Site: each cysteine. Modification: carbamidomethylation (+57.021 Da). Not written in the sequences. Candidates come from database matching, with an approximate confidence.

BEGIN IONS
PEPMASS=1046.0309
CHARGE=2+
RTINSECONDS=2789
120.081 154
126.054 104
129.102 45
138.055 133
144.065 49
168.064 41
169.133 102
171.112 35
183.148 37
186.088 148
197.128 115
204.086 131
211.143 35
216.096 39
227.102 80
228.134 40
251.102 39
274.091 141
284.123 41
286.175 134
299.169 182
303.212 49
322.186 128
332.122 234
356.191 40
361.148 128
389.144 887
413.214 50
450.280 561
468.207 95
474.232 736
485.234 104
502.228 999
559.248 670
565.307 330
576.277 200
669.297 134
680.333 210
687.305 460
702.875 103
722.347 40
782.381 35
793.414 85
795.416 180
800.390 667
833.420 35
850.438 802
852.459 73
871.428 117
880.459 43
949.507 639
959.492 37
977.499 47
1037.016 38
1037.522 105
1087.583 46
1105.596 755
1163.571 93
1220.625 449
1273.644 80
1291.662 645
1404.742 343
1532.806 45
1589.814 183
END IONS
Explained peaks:
120.08	imm F
129.10	y1-18
171.11	GL internal
186.09	GQ internal
228.13	GGL internal
299.17	LGQ internal
303.21	y2
332.12	b3
356.19	GLGQ internal
361.15	a4
389.14	b4
450.28	y3
474.23	a5
502.23	b5
559.25	b6
565.31	y4
669.30	b7-18
680.33	y5
687.31	b7
702.88	y13^2
782.38	b8-18
793.41	y6
795.42	y15^2
800.39	b8
833.42	y7-17
850.44	y7
871.43	b9
880.46	y17^2
949.51	y8
1037.02	parent-18^2
1037.52	parent-17^2
1087.58	y10-18
1105.60	y10
1220.63	y11
1273.64	y12-18
1291.66	y12
1404.74	y13
1532.81	y14
1589.81	y15
Best hit: (-17.03)-QYGGLGQLADGVVGLDDFRK [99%]
Modified residues: cyclisation to pyroglutamate on the N-terminus; Calculated monoisotopic mass: 2090.0433 Da; Bond coverage: 15 of 19; Protein: Epithelial discoidin domain-containing receptor 1 (DDR1, Q08345); Protein positions: 224-243; Precursor neutral mass: 2090.047 Da

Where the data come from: The origin of the sample is Homo sapiens. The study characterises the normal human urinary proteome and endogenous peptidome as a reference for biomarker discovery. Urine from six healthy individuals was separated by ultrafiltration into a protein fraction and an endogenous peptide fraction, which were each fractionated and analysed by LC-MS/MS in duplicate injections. Recorded for this sample: material: urine; clinical group: healthy; extract: protein fraction (ultrafiltration retentate, digested); fraction: fraction 3-5; method: LC-MS/MS, Q Exactive. Ions fragmented via HCD.